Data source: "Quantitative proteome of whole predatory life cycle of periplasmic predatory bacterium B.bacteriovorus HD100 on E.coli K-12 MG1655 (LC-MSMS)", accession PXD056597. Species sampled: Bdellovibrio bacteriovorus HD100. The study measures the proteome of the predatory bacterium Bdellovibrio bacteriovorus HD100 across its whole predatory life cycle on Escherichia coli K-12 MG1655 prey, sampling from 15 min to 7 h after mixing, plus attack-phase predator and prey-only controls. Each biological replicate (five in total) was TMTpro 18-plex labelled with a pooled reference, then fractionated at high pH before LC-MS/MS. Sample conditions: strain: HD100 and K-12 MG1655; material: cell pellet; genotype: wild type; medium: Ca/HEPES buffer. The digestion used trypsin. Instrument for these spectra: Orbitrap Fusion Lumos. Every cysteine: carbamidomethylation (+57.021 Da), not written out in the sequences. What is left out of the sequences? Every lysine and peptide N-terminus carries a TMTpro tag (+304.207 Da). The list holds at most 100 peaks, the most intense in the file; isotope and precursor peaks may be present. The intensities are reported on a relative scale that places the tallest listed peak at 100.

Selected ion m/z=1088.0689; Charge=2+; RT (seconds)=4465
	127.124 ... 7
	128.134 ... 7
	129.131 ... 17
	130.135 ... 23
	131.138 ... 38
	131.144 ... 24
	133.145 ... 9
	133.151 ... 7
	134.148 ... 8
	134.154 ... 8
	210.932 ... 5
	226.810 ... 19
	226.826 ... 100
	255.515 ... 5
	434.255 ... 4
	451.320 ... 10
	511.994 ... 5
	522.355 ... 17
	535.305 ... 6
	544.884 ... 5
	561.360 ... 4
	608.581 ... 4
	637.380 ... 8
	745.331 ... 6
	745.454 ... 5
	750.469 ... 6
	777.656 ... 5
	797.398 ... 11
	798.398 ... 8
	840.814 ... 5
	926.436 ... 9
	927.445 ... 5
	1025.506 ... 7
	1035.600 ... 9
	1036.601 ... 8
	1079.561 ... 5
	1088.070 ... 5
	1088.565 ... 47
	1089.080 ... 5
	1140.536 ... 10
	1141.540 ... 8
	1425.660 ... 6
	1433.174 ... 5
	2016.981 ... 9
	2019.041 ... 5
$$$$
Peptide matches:
  ETFDEVDGIDIDAK - 99%
PTMs: only the fixed ones
Theoretical neutral mass: 2174.1240 Da
Precursor mass error: -0.3 ppm
Share of listed intensity explained: 55%
Bond coverage: 10 of 13
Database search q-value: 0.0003
Species: Bdellovibrio bacteriovorus
Neutral mass: 2174.123 Da
Assignments:
127.12,tag reporter
128.13,tag reporter
129.13,tag reporter
130.14,tag reporter
131.14,tag reporter
131.14,tag reporter
133.15,tag reporter
133.15,tag reporter
134.15,tag reporter
134.15,tag reporter
434.26,b1+
451.32,y1+
522.36,y2+
535.31,b2+
637.38,y3+
750.47,y4+
797.40,b4+
798.40,b4+ isotope
926.44,b5+
927.45,b5+ isotope
1025.51,b6+
1035.60,y7+
1036.60,y7+ isotope
1079.56,precursor-NH3++
1088.07,precursor++
1140.54,b7+
1141.54,b7+ isotope
1425.66,b10+